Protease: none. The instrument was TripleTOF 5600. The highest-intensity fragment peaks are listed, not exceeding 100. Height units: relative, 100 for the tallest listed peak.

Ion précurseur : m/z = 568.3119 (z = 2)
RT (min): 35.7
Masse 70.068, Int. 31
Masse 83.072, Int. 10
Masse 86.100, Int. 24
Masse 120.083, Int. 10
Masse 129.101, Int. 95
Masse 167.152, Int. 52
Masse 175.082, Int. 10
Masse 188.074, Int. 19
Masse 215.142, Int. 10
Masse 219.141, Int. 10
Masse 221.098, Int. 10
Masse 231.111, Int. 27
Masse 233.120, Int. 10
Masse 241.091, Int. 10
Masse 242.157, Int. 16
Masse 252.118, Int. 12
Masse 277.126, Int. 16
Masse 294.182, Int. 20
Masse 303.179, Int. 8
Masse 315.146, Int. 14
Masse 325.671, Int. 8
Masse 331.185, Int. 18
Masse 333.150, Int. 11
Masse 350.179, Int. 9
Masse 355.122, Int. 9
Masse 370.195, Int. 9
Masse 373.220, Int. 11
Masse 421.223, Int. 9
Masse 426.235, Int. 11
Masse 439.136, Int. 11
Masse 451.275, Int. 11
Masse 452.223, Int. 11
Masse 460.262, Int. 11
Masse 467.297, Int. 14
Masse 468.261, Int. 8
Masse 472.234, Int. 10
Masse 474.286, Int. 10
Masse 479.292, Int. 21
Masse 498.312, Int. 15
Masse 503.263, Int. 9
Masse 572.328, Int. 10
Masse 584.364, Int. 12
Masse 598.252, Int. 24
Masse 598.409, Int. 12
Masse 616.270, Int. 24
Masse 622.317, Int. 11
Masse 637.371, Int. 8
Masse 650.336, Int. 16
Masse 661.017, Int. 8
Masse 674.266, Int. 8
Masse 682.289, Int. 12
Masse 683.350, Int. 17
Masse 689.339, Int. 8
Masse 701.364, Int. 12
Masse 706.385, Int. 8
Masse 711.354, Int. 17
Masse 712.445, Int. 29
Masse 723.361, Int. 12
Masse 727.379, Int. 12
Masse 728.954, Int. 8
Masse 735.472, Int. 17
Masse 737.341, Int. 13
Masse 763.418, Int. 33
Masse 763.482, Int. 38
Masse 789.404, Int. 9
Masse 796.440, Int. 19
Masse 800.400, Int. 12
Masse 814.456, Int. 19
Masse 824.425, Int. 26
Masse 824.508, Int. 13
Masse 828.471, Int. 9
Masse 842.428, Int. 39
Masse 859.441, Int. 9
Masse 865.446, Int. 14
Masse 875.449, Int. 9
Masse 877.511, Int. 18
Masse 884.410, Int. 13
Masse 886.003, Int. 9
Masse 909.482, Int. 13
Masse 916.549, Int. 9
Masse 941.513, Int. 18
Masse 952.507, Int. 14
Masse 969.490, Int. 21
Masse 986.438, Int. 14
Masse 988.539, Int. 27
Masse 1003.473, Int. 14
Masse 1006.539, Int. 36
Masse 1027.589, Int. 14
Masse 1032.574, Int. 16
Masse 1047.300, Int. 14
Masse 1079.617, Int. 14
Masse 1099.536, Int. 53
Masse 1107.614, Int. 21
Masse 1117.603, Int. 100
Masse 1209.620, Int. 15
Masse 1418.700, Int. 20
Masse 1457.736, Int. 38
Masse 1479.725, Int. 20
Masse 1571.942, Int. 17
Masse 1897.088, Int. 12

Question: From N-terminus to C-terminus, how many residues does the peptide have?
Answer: 9 residues long.

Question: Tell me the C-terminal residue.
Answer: F (phenylalanine).

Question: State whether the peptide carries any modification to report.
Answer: No, none to report.

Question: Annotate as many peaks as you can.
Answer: 294.182 y2 +KF, 763.482 y6, 877.511 y7 +N, 616.270 b5, 842.428 b7 +IL, 988.539 y8-H2O, 355.122 b3-H2O, 598.252 b5-H2O, 711.354 b6-H2O, 824.425 b7-H2O, 952.507 b8-H2O, 120.083 imm. F

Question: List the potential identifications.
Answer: EENSRILKF
Estimated probability: 98%

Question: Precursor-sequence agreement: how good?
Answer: From the calculated m/z, 568.3089, an error of +5.2 ppm follows.

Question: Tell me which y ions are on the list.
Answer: y2, y6 and y7.

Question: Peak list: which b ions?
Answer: b5 and b7.